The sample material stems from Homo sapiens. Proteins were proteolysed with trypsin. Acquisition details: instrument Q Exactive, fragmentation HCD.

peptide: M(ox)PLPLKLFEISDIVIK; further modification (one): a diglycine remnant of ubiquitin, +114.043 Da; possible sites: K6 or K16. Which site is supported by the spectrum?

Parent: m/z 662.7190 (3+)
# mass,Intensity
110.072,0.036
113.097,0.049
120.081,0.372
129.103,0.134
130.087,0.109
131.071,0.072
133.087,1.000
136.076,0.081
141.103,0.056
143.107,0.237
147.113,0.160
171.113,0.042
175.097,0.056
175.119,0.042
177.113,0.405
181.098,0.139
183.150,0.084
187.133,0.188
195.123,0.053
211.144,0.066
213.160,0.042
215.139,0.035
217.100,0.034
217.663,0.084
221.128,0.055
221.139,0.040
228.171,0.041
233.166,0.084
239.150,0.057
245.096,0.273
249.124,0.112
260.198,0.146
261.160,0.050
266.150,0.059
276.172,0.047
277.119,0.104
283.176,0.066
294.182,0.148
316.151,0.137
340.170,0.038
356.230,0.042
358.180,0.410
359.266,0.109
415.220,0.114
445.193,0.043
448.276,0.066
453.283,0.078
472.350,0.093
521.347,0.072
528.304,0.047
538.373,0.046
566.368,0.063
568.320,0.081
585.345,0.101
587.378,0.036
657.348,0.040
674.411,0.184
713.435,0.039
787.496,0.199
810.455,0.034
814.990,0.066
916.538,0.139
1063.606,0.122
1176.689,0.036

Ion(s) y1+ at 147.113, y6+ at 674.411 and y7+ at 787.496: match for K6, no match for K16. The location is K6: M(ox)PLPLK(gg)LFEISDIVIK.

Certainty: 99%
Matched peaks:
b3+	358.180
imm F	120.081
b2+	245.096
y7+	787.496
y6+	674.411
y1+	147.113
b3-CH4SO+	294.182
y2+	260.198
b2-CH4SO+	181.098
y8+	916.538
internal ISD	316.151
y1-H2O+	129.103
y9+	1063.606
internal SDIV	415.220
y1-NH3+	130.087
y3+	359.266
y4+	472.350
b5+	568.320
internal PLK(gg)	453.283
y13++	814.990
internal LPLK(gg)	566.368
internal EISD	445.193
internal PLK(gg)LF	713.435
b3-H2O+	340.170
y10+	1176.689
y5+	587.378
a2+	217.100
b6+	810.455